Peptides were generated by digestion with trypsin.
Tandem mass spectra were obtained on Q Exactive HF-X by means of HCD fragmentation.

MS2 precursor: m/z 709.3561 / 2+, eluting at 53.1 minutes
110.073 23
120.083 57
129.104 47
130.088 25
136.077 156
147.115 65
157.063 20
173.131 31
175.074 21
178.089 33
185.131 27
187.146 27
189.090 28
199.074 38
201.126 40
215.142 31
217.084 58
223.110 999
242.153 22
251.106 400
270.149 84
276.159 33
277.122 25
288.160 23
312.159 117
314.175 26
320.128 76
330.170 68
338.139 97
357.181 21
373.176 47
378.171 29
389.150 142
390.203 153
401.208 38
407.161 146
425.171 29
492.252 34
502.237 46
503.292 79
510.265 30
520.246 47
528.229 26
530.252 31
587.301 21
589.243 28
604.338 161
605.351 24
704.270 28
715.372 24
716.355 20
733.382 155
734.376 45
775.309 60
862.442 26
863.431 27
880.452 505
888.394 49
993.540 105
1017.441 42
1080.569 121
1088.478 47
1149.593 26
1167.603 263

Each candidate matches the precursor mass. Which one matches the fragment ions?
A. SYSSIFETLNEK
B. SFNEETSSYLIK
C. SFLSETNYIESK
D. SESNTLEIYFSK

SYSSIFETLNEK, listed as A. Matched b and y ion counts: 13 for A, 1 for B, 1 for C and 2 for D.

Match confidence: 0.99
Interpreted peaks: y1 147.115; y2 276.159; y3 390.203; y4 503.292; y5 604.338; y6 733.382; y7 880.452; y8 993.540; y9 1080.569; y10 1167.603; b2 251.106; b3 338.139; b4 425.171; y1-H2O 129.104; y1-NH3 130.088; y3-NH3 373.176; y6-H2O 715.372; y6-NH3 716.355; y7-H2O 862.442; y7-NH3 863.431; y10-H2O 1149.593; b3-H2O 320.128; b4-H2O 407.161; b5-H2O 520.246; a2 223.110; int. SS-H2O 157.063; int. SI-CO 173.131; int. SS 175.074; int. TL-CO 187.146; int. SI 201.126; int. TL 215.142; int. SSI-H2O 270.149; int. FE 277.122; int. SSI 288.160; int. LNE 357.181; int. FET 378.171; F immonium 120.083; Y immonium 136.077